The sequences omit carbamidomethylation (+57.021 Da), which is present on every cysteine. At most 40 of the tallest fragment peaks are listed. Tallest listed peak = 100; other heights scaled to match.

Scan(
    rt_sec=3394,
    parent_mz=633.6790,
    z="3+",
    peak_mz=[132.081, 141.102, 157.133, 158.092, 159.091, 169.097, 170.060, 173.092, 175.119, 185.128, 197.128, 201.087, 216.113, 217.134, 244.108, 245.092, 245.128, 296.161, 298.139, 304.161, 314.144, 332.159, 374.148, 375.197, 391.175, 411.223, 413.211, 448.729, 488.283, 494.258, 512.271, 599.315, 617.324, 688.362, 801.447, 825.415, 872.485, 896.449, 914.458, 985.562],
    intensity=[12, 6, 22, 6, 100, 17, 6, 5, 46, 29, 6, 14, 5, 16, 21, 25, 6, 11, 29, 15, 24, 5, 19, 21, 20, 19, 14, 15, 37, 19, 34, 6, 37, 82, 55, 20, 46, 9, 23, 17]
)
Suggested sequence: PAELTPFSALALAELAER (very high)
Elemental formula: C86H139N21O27
Precursor error: +0.1 ppm
Intensity explained: 70%
Cleavages seen: 13 of 17
Order taken from the database: P1-A2, P6-A9
Interpreted peaks: 141.10 a(2) | 157.13 int AL-CO | 158.09 y(1)-NH3 | 169.10 b(2) | 173.09 int AE-CO | 175.12 y(1) | 185.13 int AL | 201.09 int AE | 217.13 int PF-CO | 245.13 int PF | 298.14 b(3) | 304.16 y(2) | 332.16 int PFS | 375.20 y(3) | 411.22 b(4) | 488.28 y(4) | 494.26 b(5)-H2O | 512.27 b(5) | 599.32 y(5)-H2O | 617.32 y(5) | 688.36 y(6) | 801.45 y(7) | 825.42 b(8)-H2O | 872.49 y(8) | 896.45 b(9)-H2O | 914.46 b(9) | 985.56 y(9)

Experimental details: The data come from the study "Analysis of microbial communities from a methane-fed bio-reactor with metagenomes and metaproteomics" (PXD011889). Microbial communities from a methane-fed bioreactor using selenate as the electron acceptor were studied to link community members to methane oxidation and selenate reduction. Metagenomes from biological replicates served as the protein database for metaproteomic detection of expressed proteins. Urea lysis with sonication, reduction/alkylation, two-step trypsin digestion, high-pH reverse-phase fractionation pooled into four fractions; nanoLC (EASY-nLC 1000) C18 gradient, NSI, Q Exactive Plus data-dependent MS/MS (top 20). Conditions of this sample: organism: bioreactor microbial community (Methylocystis, Pseudoxanthomonas, Meiothermus); treatment: methane with selenate as electron acceptor. The proteins underwent trypsin digestion. Fragmentation by HCD; spectra measured on Q Exactive Plus.